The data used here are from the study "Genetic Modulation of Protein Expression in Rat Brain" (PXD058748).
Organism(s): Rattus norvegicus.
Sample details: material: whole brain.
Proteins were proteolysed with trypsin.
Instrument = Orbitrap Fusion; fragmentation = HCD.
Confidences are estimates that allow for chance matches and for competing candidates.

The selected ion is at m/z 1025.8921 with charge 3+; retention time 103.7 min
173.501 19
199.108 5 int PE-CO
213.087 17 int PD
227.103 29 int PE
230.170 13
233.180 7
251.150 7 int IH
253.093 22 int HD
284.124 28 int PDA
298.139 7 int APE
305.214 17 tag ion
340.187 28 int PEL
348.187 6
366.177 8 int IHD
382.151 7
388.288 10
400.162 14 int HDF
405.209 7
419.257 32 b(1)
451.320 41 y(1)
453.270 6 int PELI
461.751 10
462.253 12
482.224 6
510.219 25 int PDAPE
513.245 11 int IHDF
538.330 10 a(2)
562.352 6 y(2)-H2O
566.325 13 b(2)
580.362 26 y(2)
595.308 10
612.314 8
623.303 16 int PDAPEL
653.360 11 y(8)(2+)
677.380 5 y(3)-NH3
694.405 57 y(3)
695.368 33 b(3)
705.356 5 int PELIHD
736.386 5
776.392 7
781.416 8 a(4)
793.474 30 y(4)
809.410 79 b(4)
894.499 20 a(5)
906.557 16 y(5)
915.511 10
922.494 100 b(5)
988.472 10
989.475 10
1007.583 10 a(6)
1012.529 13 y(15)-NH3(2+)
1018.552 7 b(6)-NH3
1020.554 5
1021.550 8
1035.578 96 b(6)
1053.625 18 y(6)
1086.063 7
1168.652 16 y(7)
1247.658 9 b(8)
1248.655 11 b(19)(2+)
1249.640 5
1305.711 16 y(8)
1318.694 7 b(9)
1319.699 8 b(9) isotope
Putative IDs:
#1 (tmtpro)-NFENLIPDAPELIHDFLVNEK(tmtpro) (99%)
Monoisotopic mass: 3074.6574 Da
Mass error: -0.9 ppm
Share of listed intensity explained: 84%
Bond coverage: 16 of 20
Protein: Coatomer subunit beta (Copb1, P23514)
Observed mass: 3074.654 Da